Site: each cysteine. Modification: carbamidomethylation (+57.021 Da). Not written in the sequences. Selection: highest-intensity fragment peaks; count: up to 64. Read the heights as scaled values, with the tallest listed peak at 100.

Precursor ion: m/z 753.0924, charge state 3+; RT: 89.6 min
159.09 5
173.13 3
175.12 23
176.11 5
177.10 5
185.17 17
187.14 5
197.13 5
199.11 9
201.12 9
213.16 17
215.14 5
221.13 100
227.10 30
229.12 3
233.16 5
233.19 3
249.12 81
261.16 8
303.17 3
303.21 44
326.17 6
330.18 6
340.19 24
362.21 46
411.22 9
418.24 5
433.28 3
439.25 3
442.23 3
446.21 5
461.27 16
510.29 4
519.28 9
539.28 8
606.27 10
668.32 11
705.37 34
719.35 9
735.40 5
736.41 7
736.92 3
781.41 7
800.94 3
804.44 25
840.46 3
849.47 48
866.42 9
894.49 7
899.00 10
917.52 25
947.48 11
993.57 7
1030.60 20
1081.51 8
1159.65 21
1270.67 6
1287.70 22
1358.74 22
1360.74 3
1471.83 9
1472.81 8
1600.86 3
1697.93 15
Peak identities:
175.12	y1 +R
303.21	y2 +K
418.24	y3 +D
705.37	y5 +WT
804.44	y6 +V
917.52	y7 +L
1030.60	y8 +L
1159.65	y9 +E
1287.70	y10 +Q
1358.74	y11 +A
1471.83	y12 +L
1600.86	y13 +E
800.94	y13^2
1697.93	y14 +P
849.47	y14^2
899.00	y15^2 +V
249.12	b2 +TF
362.21	b3 +L
461.27	b4 +V
1270.67	y10-NH3
840.46	y14-H2O^2
221.13	a2
433.28	a4
185.17	int(LV-CO)
197.13	int(VP)
199.11	int(PE-CO)
213.16	int(LV)
227.10	int(PE)
233.16	int(FL-CO)
261.16	int(FL)
326.17	int(VPE)
340.19	int(PEL)
411.22	int(PELA)
439.25	int(VPEL)
442.23	int(ELAQ)
539.28	int(PELAQ)
159.09	immonium W
Candidate: TFLVVPELAQELLVWTDKR (confidence 99%)
Modified residues: none
Molecular formula: C106H169N25O29
Monoisotopic mass: 2256.2518 Da
Precursor error: +1.6 ppm
Explained intensity: 81%
Backbone bonds with an ion: 16 of 18
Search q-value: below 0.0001
Residues whose order the peaks leave open: T1-F2, W15-T16

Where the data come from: The sample analysed here came from Dreissena polymorpha. The peptides result from digestion with trypsin. Acquisition instrument: Q Exactive.